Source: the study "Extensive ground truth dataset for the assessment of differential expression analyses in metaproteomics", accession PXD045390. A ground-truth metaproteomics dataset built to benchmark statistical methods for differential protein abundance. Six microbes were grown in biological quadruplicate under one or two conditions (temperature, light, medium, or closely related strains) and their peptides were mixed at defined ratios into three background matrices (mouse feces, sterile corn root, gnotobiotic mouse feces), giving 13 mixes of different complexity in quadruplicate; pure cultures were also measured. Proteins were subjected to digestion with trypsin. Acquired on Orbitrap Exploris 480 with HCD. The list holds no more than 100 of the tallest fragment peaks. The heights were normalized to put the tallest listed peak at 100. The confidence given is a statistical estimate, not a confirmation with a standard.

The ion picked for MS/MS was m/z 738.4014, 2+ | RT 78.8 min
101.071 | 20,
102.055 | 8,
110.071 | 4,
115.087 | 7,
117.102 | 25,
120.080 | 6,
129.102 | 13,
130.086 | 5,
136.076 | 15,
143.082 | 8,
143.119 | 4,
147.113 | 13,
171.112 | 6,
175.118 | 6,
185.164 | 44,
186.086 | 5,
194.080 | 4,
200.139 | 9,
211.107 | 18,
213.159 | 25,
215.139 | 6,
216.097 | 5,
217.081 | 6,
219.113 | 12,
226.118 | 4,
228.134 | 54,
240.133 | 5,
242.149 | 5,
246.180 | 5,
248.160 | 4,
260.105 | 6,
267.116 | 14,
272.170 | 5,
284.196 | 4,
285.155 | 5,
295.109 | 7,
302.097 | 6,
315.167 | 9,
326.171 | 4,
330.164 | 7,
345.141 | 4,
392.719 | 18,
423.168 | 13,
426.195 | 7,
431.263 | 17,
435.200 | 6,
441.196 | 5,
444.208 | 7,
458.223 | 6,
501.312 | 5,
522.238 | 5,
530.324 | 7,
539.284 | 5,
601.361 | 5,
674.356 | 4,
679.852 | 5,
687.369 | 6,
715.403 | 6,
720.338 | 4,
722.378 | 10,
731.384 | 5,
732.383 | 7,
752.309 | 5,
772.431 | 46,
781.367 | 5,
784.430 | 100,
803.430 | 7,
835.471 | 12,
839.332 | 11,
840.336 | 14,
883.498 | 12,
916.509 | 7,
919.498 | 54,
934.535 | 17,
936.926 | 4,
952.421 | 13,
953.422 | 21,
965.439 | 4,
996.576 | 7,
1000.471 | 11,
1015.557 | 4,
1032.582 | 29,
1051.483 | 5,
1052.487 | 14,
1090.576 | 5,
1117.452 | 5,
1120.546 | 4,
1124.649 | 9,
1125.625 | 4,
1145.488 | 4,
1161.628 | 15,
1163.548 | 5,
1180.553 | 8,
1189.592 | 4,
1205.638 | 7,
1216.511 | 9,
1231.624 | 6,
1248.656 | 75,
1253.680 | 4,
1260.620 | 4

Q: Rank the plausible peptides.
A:
  VQSELFGNAVGQVK [0.90]

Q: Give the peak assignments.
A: 101.071 immonium Q, 102.055 immonium E, 120.080 immonium F, 129.102 y1-H2O, 130.086 y1-NH3, 147.113 y1, 200.139 a2, 211.107 b2-NH3, 228.134 b2, 246.180 y2, 285.155 internal NAV, 315.167 b3, 330.164 internal SEL, 345.141 internal QSE, 426.195 b4-H2O, 431.263 y4, 444.208 b4, 458.223 internal QSEL, 530.324 y5, 539.284 b5-H2O, 601.361 y6, 679.852 y13-H2O++, 715.403 y7, 772.431 y8, 919.498 y9, 1015.557 y10-NH3, 1032.582 y10, 1161.628 y11, 1231.624 y12-NH3, 1248.656 y12
Likely co-fragmented peptide: YMQVLSDAMC(cam)QK [z=2] - 295.109 b2, 423.168 b3, 435.200 y3, 522.238 b4, 752.309 y6, 839.332 y7, 952.421 y8, 1051.483 y9